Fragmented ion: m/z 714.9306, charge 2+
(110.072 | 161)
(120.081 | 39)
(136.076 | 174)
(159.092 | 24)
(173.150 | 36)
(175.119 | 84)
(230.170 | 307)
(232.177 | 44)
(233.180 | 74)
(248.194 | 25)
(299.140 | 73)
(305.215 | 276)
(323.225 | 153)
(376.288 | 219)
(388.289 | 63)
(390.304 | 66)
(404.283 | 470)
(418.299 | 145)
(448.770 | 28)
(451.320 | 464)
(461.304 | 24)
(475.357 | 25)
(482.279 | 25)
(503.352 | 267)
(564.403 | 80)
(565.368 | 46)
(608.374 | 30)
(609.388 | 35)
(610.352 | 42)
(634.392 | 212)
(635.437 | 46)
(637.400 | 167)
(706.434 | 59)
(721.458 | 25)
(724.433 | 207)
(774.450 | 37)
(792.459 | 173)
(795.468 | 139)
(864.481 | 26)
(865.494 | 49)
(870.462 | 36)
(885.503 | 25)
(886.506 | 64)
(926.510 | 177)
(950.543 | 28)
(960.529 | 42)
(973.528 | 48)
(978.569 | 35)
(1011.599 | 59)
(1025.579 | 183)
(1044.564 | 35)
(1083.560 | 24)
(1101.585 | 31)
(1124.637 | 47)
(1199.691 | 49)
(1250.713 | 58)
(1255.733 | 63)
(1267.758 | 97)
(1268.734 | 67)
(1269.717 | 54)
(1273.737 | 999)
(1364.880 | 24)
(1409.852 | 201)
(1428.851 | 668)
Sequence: [+304.2071]-VVMASWK[+304.2071] (99%)
Monoisotopic mass: 1427.8456 Da
Mass error: +0.7 ppm
Explained intensity: 48%
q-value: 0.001
Species: Python bivittatus
Peak assignments:
ion	m/z
W immonium	159.09
intact tag	305.22
a1	376.29
b1	404.28
y1	451.32
a2	475.36
b2	503.35
b3	634.39
y2	637.40
y3	724.43
b5-H2O	774.45
b5	792.46
y4	795.47
y5	926.51
b6-H2O	960.53
y6	1025.58
precursor	1428.85

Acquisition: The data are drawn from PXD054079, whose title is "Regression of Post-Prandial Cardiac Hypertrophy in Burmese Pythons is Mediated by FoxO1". The sample comes from Python bivittatus. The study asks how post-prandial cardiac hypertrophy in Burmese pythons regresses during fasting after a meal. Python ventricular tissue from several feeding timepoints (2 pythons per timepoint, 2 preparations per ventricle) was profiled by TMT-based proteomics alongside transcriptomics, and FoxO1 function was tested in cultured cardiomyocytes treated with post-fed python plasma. The protease used was trypsin. Data were collected on Q Exactive HF-X. Where isotope peaks gave a fragment's charge, it was converted to its singly charged m/z.